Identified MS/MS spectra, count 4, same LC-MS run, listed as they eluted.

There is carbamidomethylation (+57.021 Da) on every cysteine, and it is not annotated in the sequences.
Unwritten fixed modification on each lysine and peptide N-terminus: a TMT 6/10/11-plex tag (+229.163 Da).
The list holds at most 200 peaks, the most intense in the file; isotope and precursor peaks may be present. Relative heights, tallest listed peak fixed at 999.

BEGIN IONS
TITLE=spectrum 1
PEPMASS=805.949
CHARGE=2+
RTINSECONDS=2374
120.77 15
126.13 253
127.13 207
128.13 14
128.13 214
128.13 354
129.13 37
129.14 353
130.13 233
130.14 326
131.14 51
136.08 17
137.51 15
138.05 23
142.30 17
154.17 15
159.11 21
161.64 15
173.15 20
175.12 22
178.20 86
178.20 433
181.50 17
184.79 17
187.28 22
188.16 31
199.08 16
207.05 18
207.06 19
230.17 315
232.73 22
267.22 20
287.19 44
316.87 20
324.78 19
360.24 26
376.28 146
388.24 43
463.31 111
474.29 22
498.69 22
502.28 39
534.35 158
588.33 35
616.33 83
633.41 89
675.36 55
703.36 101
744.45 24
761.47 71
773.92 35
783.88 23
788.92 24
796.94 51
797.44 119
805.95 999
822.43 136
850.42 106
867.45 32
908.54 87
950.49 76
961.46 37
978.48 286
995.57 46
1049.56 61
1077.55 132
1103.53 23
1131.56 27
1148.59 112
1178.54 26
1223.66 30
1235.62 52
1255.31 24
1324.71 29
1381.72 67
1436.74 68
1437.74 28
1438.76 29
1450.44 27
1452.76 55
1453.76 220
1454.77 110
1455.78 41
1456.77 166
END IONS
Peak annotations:
y1	376.28
y2	463.31
y3	534.35
y4	633.41
y5	761.47
y6	908.54
y7	995.57
y9	1223.66
y10	1324.71
b1	287.19
b2	388.24
b3	502.28
b4	616.33
b5	703.36
b6	850.42
b7	978.48
b8	1077.55
b9	1148.59
b10	1235.62
y5-NH3	744.45
b7-NH3	961.46
b9-NH3	1131.56
a2	360.24
a3	474.29
a4	588.33
a5	675.36
a6	822.43
a7	950.49
a8	1049.56
precursor-H2O^2	796.94
precursor-NH3^2	797.44
precursor^2	805.95
intact tag	230.17
tag reporter	126.13
tag reporter	127.13
tag reporter	128.13
tag reporter	128.13
tag reporter	128.13
tag reporter	129.13
tag reporter	129.14
tag reporter	130.13
tag reporter	130.14
tag reporter	131.14
Shortlist:
  GTNNSFQVASK: very high

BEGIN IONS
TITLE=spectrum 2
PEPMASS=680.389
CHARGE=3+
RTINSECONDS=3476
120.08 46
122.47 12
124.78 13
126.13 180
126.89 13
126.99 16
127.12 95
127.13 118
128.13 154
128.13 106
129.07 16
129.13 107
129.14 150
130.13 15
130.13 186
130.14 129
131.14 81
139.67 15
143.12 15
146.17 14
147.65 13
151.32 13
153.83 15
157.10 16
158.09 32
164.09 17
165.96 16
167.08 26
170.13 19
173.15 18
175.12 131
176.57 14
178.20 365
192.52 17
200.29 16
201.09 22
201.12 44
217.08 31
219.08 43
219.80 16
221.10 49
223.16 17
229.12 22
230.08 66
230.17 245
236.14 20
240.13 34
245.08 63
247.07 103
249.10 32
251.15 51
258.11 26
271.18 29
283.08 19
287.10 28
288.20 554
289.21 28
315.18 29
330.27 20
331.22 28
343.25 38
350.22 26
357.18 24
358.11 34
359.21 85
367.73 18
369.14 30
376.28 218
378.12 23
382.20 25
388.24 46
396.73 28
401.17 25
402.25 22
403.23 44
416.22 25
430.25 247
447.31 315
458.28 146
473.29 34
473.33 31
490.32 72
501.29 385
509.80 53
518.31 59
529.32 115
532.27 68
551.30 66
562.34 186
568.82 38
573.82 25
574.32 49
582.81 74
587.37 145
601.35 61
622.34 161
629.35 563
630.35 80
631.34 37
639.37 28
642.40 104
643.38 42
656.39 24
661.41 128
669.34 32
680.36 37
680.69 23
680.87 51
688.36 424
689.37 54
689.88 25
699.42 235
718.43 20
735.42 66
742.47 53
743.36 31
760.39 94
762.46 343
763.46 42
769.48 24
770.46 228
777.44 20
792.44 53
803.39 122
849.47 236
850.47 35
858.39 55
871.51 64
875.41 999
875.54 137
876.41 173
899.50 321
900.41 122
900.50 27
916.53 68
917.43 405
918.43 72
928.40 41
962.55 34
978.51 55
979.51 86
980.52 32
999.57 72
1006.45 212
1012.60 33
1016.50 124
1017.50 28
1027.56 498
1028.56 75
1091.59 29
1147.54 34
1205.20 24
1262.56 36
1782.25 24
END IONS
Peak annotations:
y1	376.28
y2	447.31
y3	562.34
y4	661.41
y5	762.46
y6	875.54
y7	1012.60
b1	343.25
b2	458.28
b3	529.32
b4	642.40
b5	699.42
b6	770.46
b7	899.50
b8	1027.56
b9^2	582.81
b11^2	689.88
a6	742.47
a7	871.51
a8	999.57
internal-GAE	258.11
internal-DALG	357.18
intact tag	230.17
tag reporter	126.13
tag reporter	127.12
tag reporter	127.13
tag reporter	128.13
tag reporter	128.13
tag reporter	129.13
tag reporter	129.14
tag reporter	130.13
tag reporter	130.13
tag reporter	130.14
tag reporter	131.14
y5+i	763.46
b7+i	900.50
b8+i	1028.56
Shortlist:
  LDALGAEQHLTVDAK: very high

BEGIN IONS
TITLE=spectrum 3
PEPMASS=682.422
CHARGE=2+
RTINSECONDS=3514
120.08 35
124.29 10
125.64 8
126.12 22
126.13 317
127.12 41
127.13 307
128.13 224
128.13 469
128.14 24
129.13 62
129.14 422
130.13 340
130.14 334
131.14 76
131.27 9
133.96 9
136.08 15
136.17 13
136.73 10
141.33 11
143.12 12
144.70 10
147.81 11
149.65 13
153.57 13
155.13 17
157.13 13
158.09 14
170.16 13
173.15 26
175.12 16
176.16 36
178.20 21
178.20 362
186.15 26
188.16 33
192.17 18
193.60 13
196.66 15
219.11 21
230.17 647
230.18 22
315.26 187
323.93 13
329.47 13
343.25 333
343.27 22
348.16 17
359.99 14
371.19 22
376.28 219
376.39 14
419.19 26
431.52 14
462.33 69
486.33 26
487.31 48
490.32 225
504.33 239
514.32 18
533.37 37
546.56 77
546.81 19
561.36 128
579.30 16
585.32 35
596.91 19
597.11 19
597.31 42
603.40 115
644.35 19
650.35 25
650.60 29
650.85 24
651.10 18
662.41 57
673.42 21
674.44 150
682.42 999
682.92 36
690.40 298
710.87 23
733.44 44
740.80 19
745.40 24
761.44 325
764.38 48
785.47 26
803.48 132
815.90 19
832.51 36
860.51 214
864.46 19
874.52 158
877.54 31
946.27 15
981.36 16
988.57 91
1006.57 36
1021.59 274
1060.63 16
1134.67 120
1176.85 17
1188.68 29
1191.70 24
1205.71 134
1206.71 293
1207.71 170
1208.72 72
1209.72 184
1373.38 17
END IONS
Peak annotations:
y1	376.28
y2	504.33
y3	603.40
y4	674.44
y5	803.48
y6	874.52
y7	1021.59
b1	343.25
b2	490.32
b3	561.36
b4	690.40
b5	761.44
b6	860.51
b7	988.57
y2-H2O	486.33
y2-NH3	487.31
y5-H2O	785.47
a1	315.26
a2	462.33
a3	533.37
a4	662.41
a5	733.44
a6	832.51
precursor-H2O^2	673.42
precursor^2	682.42
internal-FA	219.11
internal-FAE	348.16
internal-AEAV	371.19
internal-FAEA	419.19
Imm-F	120.08
intact tag	230.17
tag reporter	126.12
tag reporter	126.13
tag reporter	127.12
tag reporter	127.13
tag reporter	128.13
tag reporter	128.13
tag reporter	128.14
tag reporter	129.13
tag reporter	129.14
tag reporter	130.13
tag reporter	130.14
tag reporter	131.14
precursor^2+i	682.92
Shortlist:
  LFAEAVQK: very high

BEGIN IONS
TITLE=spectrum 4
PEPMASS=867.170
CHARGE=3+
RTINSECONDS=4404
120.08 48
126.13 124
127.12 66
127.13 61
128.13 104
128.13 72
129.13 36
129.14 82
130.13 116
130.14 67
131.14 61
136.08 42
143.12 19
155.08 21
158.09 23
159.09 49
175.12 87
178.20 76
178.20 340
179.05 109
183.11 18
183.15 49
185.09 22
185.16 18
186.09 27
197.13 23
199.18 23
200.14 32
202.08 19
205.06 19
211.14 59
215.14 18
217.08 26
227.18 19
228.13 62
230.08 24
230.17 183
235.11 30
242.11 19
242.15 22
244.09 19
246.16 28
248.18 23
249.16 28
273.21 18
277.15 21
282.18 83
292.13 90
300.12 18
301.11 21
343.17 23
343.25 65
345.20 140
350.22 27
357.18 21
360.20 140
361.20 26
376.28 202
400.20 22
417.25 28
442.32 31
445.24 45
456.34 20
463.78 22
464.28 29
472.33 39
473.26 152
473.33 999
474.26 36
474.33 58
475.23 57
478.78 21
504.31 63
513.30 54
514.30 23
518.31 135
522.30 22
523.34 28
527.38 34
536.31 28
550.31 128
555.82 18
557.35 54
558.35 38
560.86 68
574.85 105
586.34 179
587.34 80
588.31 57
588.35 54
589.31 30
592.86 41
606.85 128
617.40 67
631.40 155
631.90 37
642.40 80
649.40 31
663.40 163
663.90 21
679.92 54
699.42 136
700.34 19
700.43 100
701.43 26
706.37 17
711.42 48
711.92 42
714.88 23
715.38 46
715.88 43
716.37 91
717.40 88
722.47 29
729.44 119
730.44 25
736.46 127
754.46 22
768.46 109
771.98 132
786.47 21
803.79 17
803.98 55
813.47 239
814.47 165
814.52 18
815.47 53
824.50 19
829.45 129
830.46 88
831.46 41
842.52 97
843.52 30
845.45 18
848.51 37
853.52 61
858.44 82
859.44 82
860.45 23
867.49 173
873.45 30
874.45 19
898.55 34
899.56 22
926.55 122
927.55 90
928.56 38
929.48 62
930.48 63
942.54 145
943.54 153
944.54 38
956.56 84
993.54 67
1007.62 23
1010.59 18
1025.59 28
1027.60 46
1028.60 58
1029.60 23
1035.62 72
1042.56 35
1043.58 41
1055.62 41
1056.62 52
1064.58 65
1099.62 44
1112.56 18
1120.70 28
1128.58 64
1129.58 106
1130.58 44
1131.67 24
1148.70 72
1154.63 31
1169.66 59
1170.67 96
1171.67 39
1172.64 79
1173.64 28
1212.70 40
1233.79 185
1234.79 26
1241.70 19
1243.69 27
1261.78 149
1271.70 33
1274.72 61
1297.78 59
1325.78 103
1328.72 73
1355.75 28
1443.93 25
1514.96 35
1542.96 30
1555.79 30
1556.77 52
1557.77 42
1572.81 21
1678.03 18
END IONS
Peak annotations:
y1	376.28
y2	473.33
y4	717.40
y6	993.54
y7	1064.58
y9	1274.72
y16^2	1055.62
b7	1099.62
b7^2	550.31
b8	1212.70
b8^2	606.85
b9	1325.78
b9^2	663.40
b11^2	768.46
b12^2	803.98
b7-CH4SO	1035.62
b8-CH4SO	1148.70
b9-CH4SO	1261.78
b12-CH4SO	1542.96
a9	1297.78
internal-PLA	282.18
internal-LNE	357.18
internal-PLAY	445.24
Imm-Y	136.08
intact tag	230.17
tag reporter	126.13
tag reporter	127.12
tag reporter	127.13
tag reporter	128.13
tag reporter	128.13
tag reporter	129.13
tag reporter	129.14
tag reporter	130.13
tag reporter	130.14
tag reporter	131.14
y2+i	474.33
b9^2+i	663.90
Shortlist:
  M[Oxidation]LRPLNELLPLAYIEDPK: very high

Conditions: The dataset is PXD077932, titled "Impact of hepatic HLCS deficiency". This sample is of Mus musculus origin. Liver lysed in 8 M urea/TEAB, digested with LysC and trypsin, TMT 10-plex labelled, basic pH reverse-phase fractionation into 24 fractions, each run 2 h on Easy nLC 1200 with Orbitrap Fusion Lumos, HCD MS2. Sample conditions: run type: fraction series; material: liver; genotype: Hlcs floxed; time: 24 h fasted; tmt mix: eGFP-injected control and iCre-injected Hlcs liver knockout; fraction: 4. Enzyme: trypsin. The peptide ions were fragmented by HCD; the mass spectrometer was Orbitrap Fusion Lumos.